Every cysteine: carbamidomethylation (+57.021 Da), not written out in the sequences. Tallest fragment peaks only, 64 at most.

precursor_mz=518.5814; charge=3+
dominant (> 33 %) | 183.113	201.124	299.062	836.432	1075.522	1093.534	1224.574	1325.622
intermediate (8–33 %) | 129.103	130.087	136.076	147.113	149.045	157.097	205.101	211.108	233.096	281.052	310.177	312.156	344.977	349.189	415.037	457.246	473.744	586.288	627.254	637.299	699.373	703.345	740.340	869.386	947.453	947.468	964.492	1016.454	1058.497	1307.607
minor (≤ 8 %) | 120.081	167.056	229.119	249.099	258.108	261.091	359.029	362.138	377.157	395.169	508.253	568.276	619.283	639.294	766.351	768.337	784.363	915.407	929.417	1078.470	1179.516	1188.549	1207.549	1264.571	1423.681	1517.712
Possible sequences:
#1 EVTMEQHIEFYK | high, 99%
Modifications: none
Chemical formula: C70H104N16O22S
Monoisotopic mass: 1552.7232 Da
Cleavages seen: 10 of 11
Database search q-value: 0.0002
Protein: Heat shock protein 75 kDa, mitochondrial (LOC113508241, A0A7E5X1F1)
Precursor neutral mass: 1552.722 Da
Order not fixed by the main ion series: E1-V2
Assignments:
y1 147.113
y2 310.177
y3 457.246
y4 586.288
y5 699.373
y6 836.432
y7 964.492
y8 1093.534
y9 1224.574
y10 1325.622
b2 229.119
y1-H2O 129.103
y1-NH3 130.087
y4-H2O 568.276
y7-NH3 947.468
y7-H2O++ 473.744
y8-H2O 1075.522
y9-NH3 1207.549
y10-H2O 1307.607
b2-H2O 211.108
b3-H2O 312.156
a2 201.124
int TM-CO 205.101
int TM 233.096
int EQ 258.108
int ME 261.091
int TME 362.138
int EQH-H2O 377.157
int EQH 395.169
int EQHI 508.253
F immonium 120.081
Y immonium 136.076

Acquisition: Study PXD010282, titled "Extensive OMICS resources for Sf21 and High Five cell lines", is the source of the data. Species listed for the study: Spodoptera frugiperda and Trichoplusia ni. Sample conditions: strain: High Five; material: cells; extract: tryptic peptides, high pH reversed-phase prefractionated; method: MaxQuant Andromeda peak list, HCD FTMS. Proteolysis: trypsin. These are deconvoluted peaks, so an ion of higher charge, the precursor included, can appear at its 1+ m/z.